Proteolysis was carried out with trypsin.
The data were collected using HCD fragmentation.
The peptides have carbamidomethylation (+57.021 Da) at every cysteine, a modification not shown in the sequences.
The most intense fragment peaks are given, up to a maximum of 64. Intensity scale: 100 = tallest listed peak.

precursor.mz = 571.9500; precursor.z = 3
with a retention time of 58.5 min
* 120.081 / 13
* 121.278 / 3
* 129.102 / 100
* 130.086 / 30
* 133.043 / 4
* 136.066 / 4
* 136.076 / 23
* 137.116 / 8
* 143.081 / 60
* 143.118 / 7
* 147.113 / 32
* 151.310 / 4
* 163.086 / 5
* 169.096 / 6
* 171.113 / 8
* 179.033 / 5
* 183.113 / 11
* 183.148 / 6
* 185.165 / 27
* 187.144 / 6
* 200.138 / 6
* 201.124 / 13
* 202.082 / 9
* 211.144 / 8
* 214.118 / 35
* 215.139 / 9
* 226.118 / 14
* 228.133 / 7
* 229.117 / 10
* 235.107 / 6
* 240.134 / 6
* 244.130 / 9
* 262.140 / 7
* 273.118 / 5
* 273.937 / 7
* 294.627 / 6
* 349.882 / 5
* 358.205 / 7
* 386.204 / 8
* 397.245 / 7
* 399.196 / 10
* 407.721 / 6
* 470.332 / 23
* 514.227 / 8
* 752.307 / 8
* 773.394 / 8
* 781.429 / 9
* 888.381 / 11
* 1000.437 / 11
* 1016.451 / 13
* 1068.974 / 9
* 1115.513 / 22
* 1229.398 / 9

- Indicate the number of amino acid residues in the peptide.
  The peptide has 15 residues.

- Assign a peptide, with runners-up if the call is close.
  [+43.0058]-VAASNIVQMKDDHDK
Conf.: strong

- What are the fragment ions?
  129.102 = y(1)-H2O, 143.081 = b(1), 214.118 = b(2), 147.113 = y(1), 130.086 = y(1)-NH3, 1115.513 = y(9), 1016.451 = y(8), 888.381 = y(7), 399.196 = y(3), 244.130 = y(2)-H2O, 514.227 = y(4), 386.204 = internal-ASNI, 262.140 = y(2), 273.118 = internal-ASN

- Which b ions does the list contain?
  b1 and b2.